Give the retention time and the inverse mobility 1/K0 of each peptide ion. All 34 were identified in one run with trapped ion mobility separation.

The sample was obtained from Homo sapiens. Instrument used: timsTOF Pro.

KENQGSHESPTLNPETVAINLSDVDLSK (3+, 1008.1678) RT 71.5 min; 1/K0 = 1.082
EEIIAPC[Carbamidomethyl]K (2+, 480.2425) RT 30.2 min; 1/K0 = 0.820
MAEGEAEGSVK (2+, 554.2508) RT 19.5 min; 1/K0 = 0.868
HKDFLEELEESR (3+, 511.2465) RT 52.5 min; 1/K0 = 0.832
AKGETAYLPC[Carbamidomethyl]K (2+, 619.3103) RT 25.4 min; 1/K0 = 0.914
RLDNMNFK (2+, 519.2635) RT 28.0 min; 1/K0 = 0.862
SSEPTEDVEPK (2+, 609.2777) RT 24.7 min; 1/K0 = 0.915
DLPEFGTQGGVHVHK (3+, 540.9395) RT 40.7 min; 1/K0 = 0.831
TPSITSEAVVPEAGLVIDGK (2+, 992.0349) RT 75.5 min; 1/K0 = 1.202
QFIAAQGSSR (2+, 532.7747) RT 24.6 min; 1/K0 = 0.857
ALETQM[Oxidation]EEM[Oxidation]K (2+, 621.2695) RT 16.8 min; 1/K0 = 0.898
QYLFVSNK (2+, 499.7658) RT 41.6 min; 1/K0 = 0.858
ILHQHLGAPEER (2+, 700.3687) RT 22.9 min; 1/K0 = 1.010
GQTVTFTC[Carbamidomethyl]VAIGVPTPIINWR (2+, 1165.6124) RT 98.4 min; 1/K0 = 1.252
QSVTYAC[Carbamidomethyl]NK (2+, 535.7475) RT 16.2 min; 1/K0 = 0.863
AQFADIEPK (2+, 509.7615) RT 39.6 min; 1/K0 = 0.842
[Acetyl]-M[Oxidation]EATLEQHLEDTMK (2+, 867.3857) RT 63.5 min; 1/K0 = 1.137
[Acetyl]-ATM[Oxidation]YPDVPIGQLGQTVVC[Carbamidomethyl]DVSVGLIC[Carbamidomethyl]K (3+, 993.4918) RT 95.2 min; 1/K0 = 1.047
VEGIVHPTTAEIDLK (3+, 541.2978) RT 50.9 min; 1/K0 = 0.889
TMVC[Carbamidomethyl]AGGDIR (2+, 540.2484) RT 30.4 min; 1/K0 = 0.880
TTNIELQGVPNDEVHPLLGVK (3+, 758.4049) RT 66.9 min; 1/K0 = 0.969
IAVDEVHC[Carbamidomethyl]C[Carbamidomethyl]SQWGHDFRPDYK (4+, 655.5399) RT 48.2 min; 1/K0 = 0.896
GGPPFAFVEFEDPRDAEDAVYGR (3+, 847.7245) RT 84.8 min; 1/K0 = 0.970
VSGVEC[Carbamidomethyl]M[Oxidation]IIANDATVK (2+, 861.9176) RT 50.2 min; 1/K0 = 1.066
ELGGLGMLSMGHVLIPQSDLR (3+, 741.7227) RT 88.2 min; 1/K0 = 0.950
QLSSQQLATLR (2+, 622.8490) RT 42.3 min; 1/K0 = 0.932
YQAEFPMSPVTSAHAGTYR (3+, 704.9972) RT 53.5 min; 1/K0 = 0.955
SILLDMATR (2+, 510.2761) RT 57.9 min; 1/K0 = 0.856
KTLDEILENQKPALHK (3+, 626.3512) RT 42.2 min; 1/K0 = 0.856
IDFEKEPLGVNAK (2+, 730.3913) RT 47.3 min; 1/K0 = 1.037
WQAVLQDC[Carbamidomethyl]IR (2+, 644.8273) RT 54.2 min; 1/K0 = 0.962
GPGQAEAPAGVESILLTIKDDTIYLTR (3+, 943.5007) RT 105.3 min; 1/K0 = 1.048
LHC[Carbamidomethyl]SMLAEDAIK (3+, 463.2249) RT 40.6 min; 1/K0 = 0.768
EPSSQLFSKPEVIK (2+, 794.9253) RT 47.7 min; 1/K0 = 1.079